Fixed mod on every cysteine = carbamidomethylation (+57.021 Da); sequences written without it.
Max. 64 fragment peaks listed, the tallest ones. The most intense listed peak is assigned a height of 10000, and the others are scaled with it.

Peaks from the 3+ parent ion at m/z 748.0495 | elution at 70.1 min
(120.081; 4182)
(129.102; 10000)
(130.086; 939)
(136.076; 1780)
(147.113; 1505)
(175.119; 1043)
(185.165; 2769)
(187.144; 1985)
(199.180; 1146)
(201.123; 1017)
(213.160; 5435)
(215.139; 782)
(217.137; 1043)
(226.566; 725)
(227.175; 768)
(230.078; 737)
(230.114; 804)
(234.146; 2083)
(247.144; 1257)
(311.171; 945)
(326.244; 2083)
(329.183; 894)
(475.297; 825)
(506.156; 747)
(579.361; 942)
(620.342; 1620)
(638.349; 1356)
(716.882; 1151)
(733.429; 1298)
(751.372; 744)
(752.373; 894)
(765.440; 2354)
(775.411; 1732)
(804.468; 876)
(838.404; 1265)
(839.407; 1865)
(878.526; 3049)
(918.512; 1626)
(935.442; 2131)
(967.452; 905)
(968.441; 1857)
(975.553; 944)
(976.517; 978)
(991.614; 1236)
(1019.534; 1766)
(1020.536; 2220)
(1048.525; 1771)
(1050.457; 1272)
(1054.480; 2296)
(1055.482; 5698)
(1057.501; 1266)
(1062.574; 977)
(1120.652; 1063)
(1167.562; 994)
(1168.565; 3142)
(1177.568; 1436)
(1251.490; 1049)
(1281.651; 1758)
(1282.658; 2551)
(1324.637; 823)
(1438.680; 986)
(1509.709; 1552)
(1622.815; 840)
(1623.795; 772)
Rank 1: KYGATVIANFELCHYLQSK [confident]
Mods: only the fixed ones
Calculated mass: 2241.1252 Da
Matched intensity: 38%
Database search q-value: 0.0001
Taxon: Fervidobacterium pennivorans
Observed mass: 2241.127 Da
Fragment assignments: y1-H2O = 129.102, imm F = 120.081, y7 = 935.442, y2 = 234.146, imm Y = 136.076, y8 = 1048.525, y6 = 775.411, b9 = 918.512, b6 = 620.342, y12 = 1509.709, y1 = 147.113, y9 = 1177.568, y5 = 638.349, b7 = 733.429, y11 = 1438.680, int LQS-H2O = 311.171, y1-NH3 = 130.086, int LQS = 329.183, b8 = 804.468, y13 = 1622.815, y10 = 1324.637, int GAT = 230.114
Likely also present: VLLLSESGYEINR (2+, m/z 746.90): y1 = 175.119, b2 = 213.160, b3 = 326.244, y6 = 751.372, y7 = 838.404, y8 = 967.452, y9 = 1054.480, y10 = 1167.562

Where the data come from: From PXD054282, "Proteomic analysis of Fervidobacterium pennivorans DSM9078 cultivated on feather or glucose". Sample: Fervidobacterium pennivorans DSM 9078. Conditions of this sample: strain: DSM 9078; genome: CP003260. The digesting enzyme was trypsin. The instrument in this experiment was Orbitrap Exploris 480.